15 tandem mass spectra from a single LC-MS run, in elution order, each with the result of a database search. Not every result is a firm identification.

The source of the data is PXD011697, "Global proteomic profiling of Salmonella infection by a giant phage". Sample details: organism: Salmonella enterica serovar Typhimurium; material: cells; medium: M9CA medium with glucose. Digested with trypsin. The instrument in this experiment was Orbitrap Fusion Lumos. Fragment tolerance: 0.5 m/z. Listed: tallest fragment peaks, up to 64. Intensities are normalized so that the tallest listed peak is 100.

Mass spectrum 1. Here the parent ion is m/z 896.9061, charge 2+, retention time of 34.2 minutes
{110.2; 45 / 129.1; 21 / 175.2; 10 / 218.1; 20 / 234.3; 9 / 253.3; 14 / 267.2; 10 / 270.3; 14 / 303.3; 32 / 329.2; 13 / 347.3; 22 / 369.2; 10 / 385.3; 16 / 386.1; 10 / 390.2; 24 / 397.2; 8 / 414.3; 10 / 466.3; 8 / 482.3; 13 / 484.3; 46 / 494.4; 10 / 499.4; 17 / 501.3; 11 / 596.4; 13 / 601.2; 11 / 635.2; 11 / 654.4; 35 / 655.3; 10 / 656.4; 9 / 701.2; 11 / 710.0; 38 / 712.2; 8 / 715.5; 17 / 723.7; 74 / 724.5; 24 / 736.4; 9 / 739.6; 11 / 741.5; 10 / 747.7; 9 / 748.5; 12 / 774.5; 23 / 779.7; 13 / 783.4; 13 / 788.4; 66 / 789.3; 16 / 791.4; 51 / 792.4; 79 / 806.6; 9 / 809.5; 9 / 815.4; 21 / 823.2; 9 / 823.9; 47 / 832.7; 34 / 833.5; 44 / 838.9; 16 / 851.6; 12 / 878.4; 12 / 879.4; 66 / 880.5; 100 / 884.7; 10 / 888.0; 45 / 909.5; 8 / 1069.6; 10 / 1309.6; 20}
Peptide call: LRDNPQC(+57.02)AD(-18.01)QEHEAK, 75%; alternatively LRDNPQC(+57.02)ADQE(-18.01)HEAK, 15%
The site of the modification is ambiguous.
Fragment matches, taking the likeliest candidate: 218.1 -> y2, 347.3 -> y3, 484.3 -> y4, 741.5 -> y6, 909.5 -> y8, 1069.6 -> y9, 270.3 -> b2, 385.3 -> b3, 499.4 -> b4, 596.4 -> b5, 724.5 -> b6, 1309.6 -> b11, 788.4 -> b13²⁺, 823.9 -> b14²⁺, 129.1 -> y1-H2O, 466.3 -> y4-H2O, 253.3 -> b2-NH3, 482.3 -> b4-NH3, 888.0 -> parent-H2O²⁺, 110.2 -> immonium H

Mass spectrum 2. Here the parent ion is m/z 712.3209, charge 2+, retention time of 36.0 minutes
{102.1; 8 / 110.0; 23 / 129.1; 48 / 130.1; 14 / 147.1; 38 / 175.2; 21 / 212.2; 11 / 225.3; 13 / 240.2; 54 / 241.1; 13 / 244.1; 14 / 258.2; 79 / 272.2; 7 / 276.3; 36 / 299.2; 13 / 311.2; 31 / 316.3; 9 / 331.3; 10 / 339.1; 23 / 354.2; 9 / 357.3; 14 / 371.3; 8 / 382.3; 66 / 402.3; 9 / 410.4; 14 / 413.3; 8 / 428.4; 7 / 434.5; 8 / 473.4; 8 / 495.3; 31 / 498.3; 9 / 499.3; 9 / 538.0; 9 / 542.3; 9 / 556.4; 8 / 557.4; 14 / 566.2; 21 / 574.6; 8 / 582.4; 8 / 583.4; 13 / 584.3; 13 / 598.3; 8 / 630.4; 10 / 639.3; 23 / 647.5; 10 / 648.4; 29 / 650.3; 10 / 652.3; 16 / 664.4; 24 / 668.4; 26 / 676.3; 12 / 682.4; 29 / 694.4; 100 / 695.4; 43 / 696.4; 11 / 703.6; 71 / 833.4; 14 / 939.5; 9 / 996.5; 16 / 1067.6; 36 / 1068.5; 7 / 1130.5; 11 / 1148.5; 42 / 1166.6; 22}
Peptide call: EQVAYYKEDEK plus a sodium ion in place of a proton (+21.982 Da), site not determined, 90%
Fragment matches: 147.1 -> y1, 276.3 -> y2, 413.3 -> y3, 542.3 -> y4, 833.4 -> y6, 996.5 -> y7, 1067.6 -> y8, 1166.6 -> y9, 258.2 -> b2, 357.3 -> b3, 428.4 -> b4, 1148.5 -> b9, 129.1 -> y1-H2O, 652.3 -> y5-H2O, 240.2 -> b2-H2O, 339.1 -> b3-H2O, 410.4 -> b4-H2O, 1130.5 -> b9-H2O, 102.1 -> a1, 703.6 -> parent-H2O²⁺, 1068.5 -> y8+i

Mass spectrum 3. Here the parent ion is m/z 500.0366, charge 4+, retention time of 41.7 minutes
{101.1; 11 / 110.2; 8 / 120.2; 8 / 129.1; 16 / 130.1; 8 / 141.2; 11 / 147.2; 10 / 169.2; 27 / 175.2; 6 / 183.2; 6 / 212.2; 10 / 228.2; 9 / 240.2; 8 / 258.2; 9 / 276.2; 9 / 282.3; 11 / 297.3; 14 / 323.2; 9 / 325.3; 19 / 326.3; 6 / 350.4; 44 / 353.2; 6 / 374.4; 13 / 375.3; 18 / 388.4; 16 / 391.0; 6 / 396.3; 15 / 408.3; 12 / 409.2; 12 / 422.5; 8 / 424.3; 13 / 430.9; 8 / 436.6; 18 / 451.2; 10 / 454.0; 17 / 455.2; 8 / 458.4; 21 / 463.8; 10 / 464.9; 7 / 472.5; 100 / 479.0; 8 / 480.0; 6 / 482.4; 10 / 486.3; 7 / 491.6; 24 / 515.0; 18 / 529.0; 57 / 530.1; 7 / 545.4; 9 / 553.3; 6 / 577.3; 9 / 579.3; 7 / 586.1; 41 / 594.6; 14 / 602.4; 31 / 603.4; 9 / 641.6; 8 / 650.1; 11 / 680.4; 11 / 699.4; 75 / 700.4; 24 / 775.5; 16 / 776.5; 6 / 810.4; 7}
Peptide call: K(+57.02)HQKPVPALNQPGGIVEK, 40%; alternatively KH(+57.02)QKPVPALNQPGGIVEK, 25%; alternatively (+57.02)-KHQKPVPALNQPGGIVEK, 5%
The site of the modification is ambiguous.
Fragment matches, taking the likeliest candidate: 147.2 -> y1, 276.2 -> y2, 375.3 -> y3, 545.4 -> y5, 602.4 -> y6, 699.4 -> y7, 350.4 -> y7²⁺, 323.2 -> b2, 451.2 -> b3, 579.3 -> b4, 775.5 -> b6, 388.4 -> b6²⁺, 472.5 -> b8²⁺, 529.0 -> b9²⁺, 586.1 -> b10²⁺, 650.1 -> b11²⁺, 129.1 -> y1-H2O, 258.2 -> y2-H2O, 810.4 -> y8-NH3, 110.2 -> immonium H, 603.4 -> y6+i, 700.4 -> y7+i, 776.5 -> b6+i

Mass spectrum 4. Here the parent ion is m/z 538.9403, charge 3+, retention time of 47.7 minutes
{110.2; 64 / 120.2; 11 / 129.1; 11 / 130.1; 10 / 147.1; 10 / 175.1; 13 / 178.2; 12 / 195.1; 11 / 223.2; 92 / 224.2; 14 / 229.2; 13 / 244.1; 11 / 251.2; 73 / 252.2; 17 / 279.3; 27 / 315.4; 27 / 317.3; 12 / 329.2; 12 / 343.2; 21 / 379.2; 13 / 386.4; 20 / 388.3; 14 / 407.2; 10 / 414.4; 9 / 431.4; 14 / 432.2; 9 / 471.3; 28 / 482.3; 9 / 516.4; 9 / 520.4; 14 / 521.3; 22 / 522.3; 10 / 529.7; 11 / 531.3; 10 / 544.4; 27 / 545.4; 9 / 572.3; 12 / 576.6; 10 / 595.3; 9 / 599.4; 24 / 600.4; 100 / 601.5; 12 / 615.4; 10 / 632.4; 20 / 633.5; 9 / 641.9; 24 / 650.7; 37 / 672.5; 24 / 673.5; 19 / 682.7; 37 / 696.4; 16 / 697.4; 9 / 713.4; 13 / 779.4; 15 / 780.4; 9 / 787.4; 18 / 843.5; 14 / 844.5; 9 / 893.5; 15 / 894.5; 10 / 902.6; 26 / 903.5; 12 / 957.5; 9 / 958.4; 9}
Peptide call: RAN(+0.98)GAEIDDGAINGIK, 90%
Calculated monoisotopic mass: 1613.8009 Da
Matched intensity: 30%
Backbone bonds with an ion: 11 of 15
Residues the ladder does not order: R1-N3, G4-A5, G14-I15
Fragment matches: 147.1 -> y1, 317.3 -> y3, 431.4 -> y4, 544.4 -> y5, 615.4 -> y6, 672.5 -> y7, 787.4 -> y8, 902.6 -> y9, 343.2 -> b3, 471.3 -> b5, 600.4 -> b6, 713.4 -> b7, 696.4 -> b7-NH3, 129.1 -> y1-H2O or a1, 545.4 -> y5+i, 601.5 -> b6+i, 697.4 -> b7-NH3+i, 903.5 -> y9+i

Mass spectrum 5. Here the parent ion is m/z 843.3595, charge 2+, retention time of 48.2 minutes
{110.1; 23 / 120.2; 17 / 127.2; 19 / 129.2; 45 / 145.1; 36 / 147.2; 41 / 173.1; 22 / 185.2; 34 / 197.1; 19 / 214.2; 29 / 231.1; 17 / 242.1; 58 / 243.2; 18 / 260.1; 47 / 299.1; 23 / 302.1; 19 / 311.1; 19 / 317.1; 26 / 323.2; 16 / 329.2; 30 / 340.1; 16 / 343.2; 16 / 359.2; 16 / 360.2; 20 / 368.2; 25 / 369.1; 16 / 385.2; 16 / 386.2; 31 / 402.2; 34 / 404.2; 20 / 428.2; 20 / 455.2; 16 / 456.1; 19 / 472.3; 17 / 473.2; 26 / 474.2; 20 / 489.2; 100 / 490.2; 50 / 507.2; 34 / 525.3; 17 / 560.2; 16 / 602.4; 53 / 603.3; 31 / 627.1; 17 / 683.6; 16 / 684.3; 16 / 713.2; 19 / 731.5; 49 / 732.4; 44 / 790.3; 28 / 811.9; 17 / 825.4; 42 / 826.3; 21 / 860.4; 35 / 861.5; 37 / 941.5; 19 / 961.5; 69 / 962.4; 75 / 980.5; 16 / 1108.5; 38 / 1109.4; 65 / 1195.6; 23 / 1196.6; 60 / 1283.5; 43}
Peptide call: GSDGSSSFTEELSD(-18.01)GTK, 55%; alternatively GSDGSSSFTEELSDGT(-18.01)K, 25%
The site of the modification is ambiguous.
Fragment matches, taking the likeliest candidate: 147.2 -> y1, 402.2 -> y4, 489.2 -> y5, 602.4 -> y6, 731.5 -> y7, 860.4 -> y8, 961.5 -> y9, 1108.5 -> y10, 1195.6 -> y11, 145.1 -> b2, 260.1 -> b3, 317.1 -> b4, 404.2 -> b5, 129.2 -> y1-H2O, 385.2 -> y4-NH3, 127.2 -> b2-H2O, 242.1 -> b3-H2O, 299.1 -> b4-H2O, 386.2 -> b5-H2O, 473.2 -> b6-H2O, 560.2 -> b7-H2O, 472.3 -> y5-NH3 or y9-H2O²⁺, 120.2 -> immonium F

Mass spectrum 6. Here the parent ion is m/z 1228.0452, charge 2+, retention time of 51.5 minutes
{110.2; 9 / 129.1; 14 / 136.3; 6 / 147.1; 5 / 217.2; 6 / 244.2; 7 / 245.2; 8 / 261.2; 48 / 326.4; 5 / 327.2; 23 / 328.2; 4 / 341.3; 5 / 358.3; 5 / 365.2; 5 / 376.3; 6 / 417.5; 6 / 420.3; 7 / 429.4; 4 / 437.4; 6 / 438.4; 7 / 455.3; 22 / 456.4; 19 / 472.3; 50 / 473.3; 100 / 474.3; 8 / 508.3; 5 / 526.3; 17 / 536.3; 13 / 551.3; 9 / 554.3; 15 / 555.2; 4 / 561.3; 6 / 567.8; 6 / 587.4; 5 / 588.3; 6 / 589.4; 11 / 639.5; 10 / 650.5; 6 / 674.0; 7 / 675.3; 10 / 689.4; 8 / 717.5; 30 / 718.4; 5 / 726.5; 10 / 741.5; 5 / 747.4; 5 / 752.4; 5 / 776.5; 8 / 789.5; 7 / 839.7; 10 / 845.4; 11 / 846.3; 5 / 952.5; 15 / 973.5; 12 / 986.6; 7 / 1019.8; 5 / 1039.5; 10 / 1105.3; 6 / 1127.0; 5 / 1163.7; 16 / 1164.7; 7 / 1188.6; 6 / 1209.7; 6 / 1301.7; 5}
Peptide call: LMATHYQQTNLDSYNSDPN(+0.98)NK, 95%; alternatively LMATHYQQTNLDSYNSDPNN(+0.98)K, 5%
The site of the modification is ambiguous.
Calculated monoisotopic mass: 2454.0758 Da
Matched intensity: 57%
Backbone bonds with an ion: 16 of 20
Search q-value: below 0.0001
Residues the ladder does not order: L1-M2, A3-H5, T9-N10
Fragment matches, taking the likeliest candidate: 147.1 -> y1, 261.2 -> y2, 376.3 -> y3, 473.3 -> y4, 588.3 -> y5, 675.3 -> y6, 789.5 -> y7, 952.5 -> y8, 1039.5 -> y9, 245.2 -> b2, 554.3 -> b5, 717.5 -> b6, 845.4 -> b7, 973.5 -> b8, 1188.6 -> b10, 1301.7 -> b11, 129.1 -> y1-H2O, 244.2 -> y2-NH3, 455.3 -> y4-H2O, 536.3 -> b5-H2O, 217.2 -> a2, 526.3 -> a5, 689.4 -> a6, 110.2 -> immonium H, 474.3 -> y4+i, 555.2 -> b5+i, 718.4 -> b6+i, 846.3 -> b7+i

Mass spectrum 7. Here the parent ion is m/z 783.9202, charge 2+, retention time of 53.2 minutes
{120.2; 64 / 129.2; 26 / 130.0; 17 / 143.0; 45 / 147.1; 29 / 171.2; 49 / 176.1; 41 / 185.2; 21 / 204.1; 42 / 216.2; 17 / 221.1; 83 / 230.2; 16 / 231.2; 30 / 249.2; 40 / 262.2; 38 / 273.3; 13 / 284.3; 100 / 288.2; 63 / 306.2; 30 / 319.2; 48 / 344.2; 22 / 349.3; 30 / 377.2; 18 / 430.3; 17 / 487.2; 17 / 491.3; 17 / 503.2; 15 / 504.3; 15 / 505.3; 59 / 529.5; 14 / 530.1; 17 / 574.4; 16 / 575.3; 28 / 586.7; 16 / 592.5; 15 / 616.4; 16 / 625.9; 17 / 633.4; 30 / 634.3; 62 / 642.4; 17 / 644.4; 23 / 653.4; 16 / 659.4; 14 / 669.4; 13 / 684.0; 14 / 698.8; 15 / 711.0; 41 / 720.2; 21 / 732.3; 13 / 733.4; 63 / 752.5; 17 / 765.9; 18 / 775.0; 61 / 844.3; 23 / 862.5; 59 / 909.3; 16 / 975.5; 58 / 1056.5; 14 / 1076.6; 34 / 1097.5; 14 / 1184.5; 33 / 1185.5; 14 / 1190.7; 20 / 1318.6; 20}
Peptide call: AVLVSSGVEAEKLDK with a sodium ion in place of a proton (+21.982 Da); the site is not settled, 90%
Fragment matches: 147.1 -> y1, 262.2 -> y2, 503.2 -> y4, 1097.5 -> y10, 1184.5 -> y11, 642.4 -> y12²⁺, 171.2 -> b2, 284.3 -> b3, 653.4 -> b13²⁺, 711.0 -> b14²⁺, 129.2 -> y1-H2O, 143.0 -> a2, 529.5 -> a6, 775.0 -> parent-H2O²⁺, 1185.5 -> y11+i

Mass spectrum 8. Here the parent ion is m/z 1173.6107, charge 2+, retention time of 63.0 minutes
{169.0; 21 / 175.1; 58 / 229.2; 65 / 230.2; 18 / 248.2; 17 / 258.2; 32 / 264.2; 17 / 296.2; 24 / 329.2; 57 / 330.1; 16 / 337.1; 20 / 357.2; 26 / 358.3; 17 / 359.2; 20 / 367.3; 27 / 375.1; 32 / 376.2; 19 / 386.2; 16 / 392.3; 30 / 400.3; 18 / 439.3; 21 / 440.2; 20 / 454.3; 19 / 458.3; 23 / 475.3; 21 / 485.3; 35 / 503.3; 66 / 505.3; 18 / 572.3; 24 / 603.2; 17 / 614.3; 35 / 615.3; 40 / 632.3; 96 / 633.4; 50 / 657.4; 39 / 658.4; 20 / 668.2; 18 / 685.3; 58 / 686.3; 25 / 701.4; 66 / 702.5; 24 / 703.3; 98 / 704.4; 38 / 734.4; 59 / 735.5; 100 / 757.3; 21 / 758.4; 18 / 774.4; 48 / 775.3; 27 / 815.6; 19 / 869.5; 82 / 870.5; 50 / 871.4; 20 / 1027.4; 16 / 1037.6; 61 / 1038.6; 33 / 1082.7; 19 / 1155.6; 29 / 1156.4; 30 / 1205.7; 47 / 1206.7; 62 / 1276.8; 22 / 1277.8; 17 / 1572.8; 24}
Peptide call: (+43.01)-FGQQEAAPVVAPAPAPAPEVQTK, 50%
Fragment matches: 475.3 -> y4, 701.4 -> y6, 869.5 -> y8, 1037.6 -> y10, 1205.7 -> y12, 1276.8 -> y13, 775.3 -> b7, 458.3 -> y4-NH3, 615.3 -> b5-H2O, 757.3 -> b7-H2O, 248.2 -> b2 or y2, 359.2 -> b3-NH3 or y3-NH3, 376.2 -> b3 or y3, 702.5 -> y6+i, 870.5 -> y8+i, 1038.6 -> y10+i, 1277.8 -> y13+i

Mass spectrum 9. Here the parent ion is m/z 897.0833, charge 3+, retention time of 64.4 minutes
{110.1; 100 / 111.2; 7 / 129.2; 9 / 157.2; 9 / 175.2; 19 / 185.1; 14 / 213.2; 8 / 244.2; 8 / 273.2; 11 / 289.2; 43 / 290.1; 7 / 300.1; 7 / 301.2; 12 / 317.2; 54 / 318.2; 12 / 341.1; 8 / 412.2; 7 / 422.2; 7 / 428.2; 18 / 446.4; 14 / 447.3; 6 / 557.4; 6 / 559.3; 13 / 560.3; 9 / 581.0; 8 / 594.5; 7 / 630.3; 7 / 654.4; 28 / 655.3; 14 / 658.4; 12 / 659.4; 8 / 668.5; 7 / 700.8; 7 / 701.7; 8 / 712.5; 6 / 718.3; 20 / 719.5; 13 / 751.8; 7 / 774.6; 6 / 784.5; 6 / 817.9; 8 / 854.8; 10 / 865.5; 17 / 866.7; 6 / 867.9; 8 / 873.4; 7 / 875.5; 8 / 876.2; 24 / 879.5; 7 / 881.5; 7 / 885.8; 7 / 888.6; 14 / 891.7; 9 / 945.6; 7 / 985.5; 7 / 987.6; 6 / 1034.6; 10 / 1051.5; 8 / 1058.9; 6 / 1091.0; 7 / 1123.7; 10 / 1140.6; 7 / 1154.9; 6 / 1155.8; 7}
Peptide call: HYEIVFM(+31.99)VHPDQSEQVPGM(+15.99)IER, 35%
Fragment matches: 175.2 -> y1, 718.3 -> y6, 945.6 -> y8, 301.2 -> b2, 1051.5 -> b8, 700.8 -> b11²⁺, 658.4 -> b16³⁺, 157.2 -> y1-H2O, 412.2 -> b3-H2O, 273.2 -> a2, 110.1 -> immonium H

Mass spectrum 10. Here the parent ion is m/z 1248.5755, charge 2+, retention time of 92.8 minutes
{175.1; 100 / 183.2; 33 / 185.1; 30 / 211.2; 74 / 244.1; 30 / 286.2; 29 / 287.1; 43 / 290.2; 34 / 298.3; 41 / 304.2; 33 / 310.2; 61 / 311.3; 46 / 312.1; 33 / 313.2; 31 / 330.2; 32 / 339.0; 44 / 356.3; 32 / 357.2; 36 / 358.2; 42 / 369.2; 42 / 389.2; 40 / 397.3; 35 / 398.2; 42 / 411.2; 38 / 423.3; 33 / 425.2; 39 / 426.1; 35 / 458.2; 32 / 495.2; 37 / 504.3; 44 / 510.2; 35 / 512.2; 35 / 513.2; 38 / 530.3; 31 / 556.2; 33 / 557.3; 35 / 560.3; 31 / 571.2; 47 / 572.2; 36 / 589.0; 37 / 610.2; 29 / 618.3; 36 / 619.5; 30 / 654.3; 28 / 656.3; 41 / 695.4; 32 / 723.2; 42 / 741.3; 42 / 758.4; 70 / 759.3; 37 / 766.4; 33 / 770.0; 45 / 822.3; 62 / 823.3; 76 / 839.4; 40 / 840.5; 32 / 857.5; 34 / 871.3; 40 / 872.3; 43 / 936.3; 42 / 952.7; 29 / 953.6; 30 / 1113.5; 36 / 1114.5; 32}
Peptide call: SNN(+0.98)GSSPLVLWYNQLGM(+15.99)NDVDR, 75%; alternatively SN(+0.98)NGSSPLVLWYNQLGM(+15.99)NDVDR, 15%
The site of the modification is ambiguous.
Fragment matches, taking the likeliest candidate: 175.1 -> y1, 290.2 -> y2, 389.2 -> y3, 504.3 -> y4, 618.3 -> y5, 822.3 -> y7, 758.4 -> b8, 857.5 -> b9, 185.1 -> b2-NH3, 741.3 -> b8-NH3, 839.4 -> b9-H2O, 953.6 -> b10-NH3, 759.3 -> b8+i

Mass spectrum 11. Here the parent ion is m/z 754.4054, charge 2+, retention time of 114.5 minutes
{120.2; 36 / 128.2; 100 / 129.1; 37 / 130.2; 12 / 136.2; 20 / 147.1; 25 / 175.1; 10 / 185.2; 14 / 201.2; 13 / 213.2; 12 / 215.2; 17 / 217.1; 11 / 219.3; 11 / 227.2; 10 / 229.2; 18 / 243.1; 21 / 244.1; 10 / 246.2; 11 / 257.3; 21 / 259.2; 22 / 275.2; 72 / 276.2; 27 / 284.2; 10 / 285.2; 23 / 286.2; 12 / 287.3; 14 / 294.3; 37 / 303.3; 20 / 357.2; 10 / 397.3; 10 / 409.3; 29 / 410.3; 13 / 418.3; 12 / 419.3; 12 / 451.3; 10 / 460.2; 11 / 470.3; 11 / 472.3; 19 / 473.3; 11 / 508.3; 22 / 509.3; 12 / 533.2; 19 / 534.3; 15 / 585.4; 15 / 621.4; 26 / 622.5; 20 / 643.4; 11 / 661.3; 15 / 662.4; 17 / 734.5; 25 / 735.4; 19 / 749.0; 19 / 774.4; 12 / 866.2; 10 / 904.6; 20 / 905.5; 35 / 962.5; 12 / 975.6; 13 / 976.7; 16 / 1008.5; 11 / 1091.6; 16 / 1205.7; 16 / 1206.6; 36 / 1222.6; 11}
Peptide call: (+42.01)-LFDDAGLILVDFK, 85%
Calculated monoisotopic mass: 1506.7970 Da
Matched intensity: 42%
Backbone bonds with an ion: 11 of 12
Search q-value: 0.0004
Residues the ladder does not order: L1-F2
Fragment matches: 147.1 -> y1, 294.3 -> y2, 409.3 -> y3, 508.3 -> y4, 621.4 -> y5, 734.5 -> y6, 904.6 -> y8, 975.6 -> y9, 1205.7 -> y11, 303.3 -> b2, 418.3 -> b3, 533.2 -> b4, 661.3 -> b6, 774.4 -> b7, 285.2 -> b2-H2O, 128.2 -> a1, 275.2 -> a2, 120.2 -> immonium F

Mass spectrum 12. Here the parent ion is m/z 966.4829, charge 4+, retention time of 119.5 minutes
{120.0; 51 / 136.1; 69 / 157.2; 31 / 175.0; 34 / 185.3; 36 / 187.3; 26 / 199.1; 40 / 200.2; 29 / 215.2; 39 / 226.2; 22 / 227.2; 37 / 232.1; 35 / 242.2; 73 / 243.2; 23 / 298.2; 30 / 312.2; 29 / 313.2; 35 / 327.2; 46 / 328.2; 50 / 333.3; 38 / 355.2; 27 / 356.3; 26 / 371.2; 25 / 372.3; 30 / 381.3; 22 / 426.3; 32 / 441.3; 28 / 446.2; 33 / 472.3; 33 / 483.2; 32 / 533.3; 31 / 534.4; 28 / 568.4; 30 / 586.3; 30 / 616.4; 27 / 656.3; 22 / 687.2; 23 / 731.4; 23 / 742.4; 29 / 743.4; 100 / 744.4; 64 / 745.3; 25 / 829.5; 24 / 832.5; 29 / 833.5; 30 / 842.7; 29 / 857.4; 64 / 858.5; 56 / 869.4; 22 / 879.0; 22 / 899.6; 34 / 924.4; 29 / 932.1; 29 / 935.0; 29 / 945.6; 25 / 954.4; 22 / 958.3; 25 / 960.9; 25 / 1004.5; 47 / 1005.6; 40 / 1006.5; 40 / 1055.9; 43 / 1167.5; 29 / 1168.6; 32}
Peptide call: ALGIAGIFGGEHSGVN(+0.98)GETQNVLLEC(+57.02)AYFNPLSITGR, 60%; alternatively ALGIAGIFGGEHSGVNGETQN(+0.98)VLLEC(+57.02)AYFNPLSITGR, 10%; alternatively ALGIAGIFGGEHSGVNGETQNVLLEC(+57.02)AYFN(+0.98)PLSITGR, 10%; alternatively ALGIAGIFGGEHSGVNGETQNVLLEC(+57.02)AYFNPLSITGR with an M+1 precursor, 5%
Fragment matches, taking the likeliest candidate: 175.0 -> y1, 232.1 -> y2, 333.3 -> y3, 446.2 -> y4, 533.3 -> y5, 1004.5 -> y9, 1167.5 -> y10, 242.2 -> b3, 355.2 -> b4, 426.3 -> b5, 483.2 -> b6, 1055.9 -> b22²⁺, 1168.6 -> b24²⁺, 157.2 -> a2, 829.5 -> a10, 372.3 -> y7²⁺ or b8²⁺, 743.4 -> y7 or b8, 857.4 -> y8 or b10, 120.0 -> immonium F, 136.1 -> immonium Y

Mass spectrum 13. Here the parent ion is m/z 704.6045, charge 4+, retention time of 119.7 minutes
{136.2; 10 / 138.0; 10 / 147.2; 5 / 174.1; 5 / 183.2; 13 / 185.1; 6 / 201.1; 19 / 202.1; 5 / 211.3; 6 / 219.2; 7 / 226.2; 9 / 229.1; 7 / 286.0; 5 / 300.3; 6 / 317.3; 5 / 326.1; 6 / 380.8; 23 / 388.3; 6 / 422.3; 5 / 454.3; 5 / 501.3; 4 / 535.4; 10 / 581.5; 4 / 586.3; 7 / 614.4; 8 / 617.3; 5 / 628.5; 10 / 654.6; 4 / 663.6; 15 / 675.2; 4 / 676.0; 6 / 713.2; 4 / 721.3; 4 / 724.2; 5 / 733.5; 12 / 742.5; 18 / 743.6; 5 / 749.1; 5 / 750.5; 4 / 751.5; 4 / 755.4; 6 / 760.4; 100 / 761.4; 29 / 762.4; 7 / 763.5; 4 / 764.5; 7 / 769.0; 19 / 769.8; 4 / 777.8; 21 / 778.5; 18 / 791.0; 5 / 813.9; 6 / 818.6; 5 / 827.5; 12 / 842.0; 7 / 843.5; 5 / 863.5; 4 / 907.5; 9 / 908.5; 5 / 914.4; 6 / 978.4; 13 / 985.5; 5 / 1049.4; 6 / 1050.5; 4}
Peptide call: EVDW(+31.99)TQLDHVIDAVIAAM(+15.99)PQFAGIK, 80%
Fragment matches: 147.2 -> y1, 317.3 -> y3, 388.3 -> y4, 535.4 -> y5, 760.4 -> y7, 380.8 -> y7²⁺, 907.5 -> y8, 454.3 -> y8²⁺, 978.4 -> y9, 229.1 -> b2, 628.5 -> b10²⁺, 777.8 -> b13²⁺, 827.5 -> b14²⁺, 326.1 -> b3-H2O, 733.5 -> b12-H2O²⁺, 769.0 -> b13-H2O²⁺, 201.1 -> a2, 742.5 -> b12²⁺ or y7-H2O, 761.4 -> y7+i, 908.5 -> y8+i

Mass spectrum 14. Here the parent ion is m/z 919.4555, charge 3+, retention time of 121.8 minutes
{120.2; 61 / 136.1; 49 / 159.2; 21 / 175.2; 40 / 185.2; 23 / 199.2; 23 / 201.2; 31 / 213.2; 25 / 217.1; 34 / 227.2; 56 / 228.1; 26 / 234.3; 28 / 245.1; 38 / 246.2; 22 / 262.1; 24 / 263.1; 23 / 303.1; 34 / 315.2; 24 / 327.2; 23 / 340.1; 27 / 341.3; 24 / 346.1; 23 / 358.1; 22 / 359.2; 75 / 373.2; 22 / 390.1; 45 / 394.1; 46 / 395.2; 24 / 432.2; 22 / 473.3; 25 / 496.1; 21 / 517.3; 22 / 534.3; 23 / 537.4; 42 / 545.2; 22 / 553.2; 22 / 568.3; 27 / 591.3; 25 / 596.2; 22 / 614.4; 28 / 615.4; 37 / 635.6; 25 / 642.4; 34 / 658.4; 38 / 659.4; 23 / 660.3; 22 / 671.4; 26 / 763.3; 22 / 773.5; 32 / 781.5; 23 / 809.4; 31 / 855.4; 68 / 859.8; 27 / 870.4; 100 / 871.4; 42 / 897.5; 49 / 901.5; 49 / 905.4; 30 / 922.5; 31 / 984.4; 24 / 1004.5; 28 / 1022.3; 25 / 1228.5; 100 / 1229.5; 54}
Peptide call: NFQFASNLVMFDLPFNPDLLEQR with an M+1 precursor, 98%
Calculated monoisotopic mass: 2754.3476 Da
Matched intensity: 40%
Backbone bonds with an ion: 15 of 22
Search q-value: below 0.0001
Residues the ladder does not order: N1-F2, A5-N7, V9-D12, P14-F15
Fragment matches: 175.2 -> y1, 303.1 -> y2, 432.2 -> y3, 545.2 -> y4, 658.4 -> y5, 773.5 -> y6, 870.4 -> y7, 984.4 -> y8, 1228.5 -> y10, 671.4 -> y11²⁺, 262.1 -> b2, 390.1 -> b3, 537.4 -> b4, 809.4 -> b7, 922.5 -> b8, 373.2 -> b3-NH3, 591.3 -> b5-NH3, 1004.5 -> b9-NH3, 234.3 -> a2, 120.2 -> immonium F, 871.4 -> y7+i, 1229.5 -> y10+i

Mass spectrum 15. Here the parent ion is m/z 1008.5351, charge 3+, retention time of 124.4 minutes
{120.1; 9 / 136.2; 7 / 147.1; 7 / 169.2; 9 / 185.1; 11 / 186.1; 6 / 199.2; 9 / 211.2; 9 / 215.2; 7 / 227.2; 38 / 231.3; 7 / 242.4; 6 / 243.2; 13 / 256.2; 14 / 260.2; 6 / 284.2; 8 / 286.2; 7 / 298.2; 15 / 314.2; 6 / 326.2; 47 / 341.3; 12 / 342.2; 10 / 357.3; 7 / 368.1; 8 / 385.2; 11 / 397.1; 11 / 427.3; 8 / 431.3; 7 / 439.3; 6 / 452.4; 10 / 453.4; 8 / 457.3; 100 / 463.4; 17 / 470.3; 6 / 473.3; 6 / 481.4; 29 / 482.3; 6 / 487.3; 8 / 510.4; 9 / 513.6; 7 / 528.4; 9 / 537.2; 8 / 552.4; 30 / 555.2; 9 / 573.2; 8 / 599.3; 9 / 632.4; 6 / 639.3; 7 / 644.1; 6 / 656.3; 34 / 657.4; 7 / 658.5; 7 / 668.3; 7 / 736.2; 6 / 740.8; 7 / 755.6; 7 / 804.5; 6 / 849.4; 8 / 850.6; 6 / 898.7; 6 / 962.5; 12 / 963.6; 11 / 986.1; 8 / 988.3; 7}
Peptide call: AALESTLAAITESLK(+57.02)EGDAVQLVGFGTFK, 35%
Fragment matches: 147.1 -> y1, 452.4 -> y4, 599.3 -> y5, 656.3 -> y6, 256.2 -> b3, 385.2 -> b4, 573.2 -> b6, 639.3 -> y6-NH3, 555.2 -> b6-H2O, 668.3 -> b7-H2O, 120.1 -> immonium F, 657.4 -> y6+i